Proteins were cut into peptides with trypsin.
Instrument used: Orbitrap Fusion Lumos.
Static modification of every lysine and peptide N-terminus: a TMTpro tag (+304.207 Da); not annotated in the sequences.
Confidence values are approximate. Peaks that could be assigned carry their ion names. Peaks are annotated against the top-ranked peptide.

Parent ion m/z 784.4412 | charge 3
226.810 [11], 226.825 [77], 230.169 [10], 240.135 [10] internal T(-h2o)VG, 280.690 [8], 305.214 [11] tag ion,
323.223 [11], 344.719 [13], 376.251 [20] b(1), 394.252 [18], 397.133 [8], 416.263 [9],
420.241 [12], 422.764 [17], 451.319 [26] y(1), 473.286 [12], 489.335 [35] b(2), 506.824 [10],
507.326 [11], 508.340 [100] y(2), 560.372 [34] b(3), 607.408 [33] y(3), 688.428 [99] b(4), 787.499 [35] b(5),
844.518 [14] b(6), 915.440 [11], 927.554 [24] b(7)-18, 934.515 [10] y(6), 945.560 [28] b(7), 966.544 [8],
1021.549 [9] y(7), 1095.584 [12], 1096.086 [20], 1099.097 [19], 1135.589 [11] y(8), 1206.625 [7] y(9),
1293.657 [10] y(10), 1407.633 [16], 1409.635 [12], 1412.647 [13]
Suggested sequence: AIAQVGTISANSDET(-h2o)VGK
Conf.: unlikely, 35%
Not ruled out: AIAQVGTISANSD(-h2o)ETVGK (unlikely, 35%); AIAQVGTISANSDE(-h2o)TVGK (unlikely, 15%); other (unlikely, 15%)
These differ only in where the modification sits.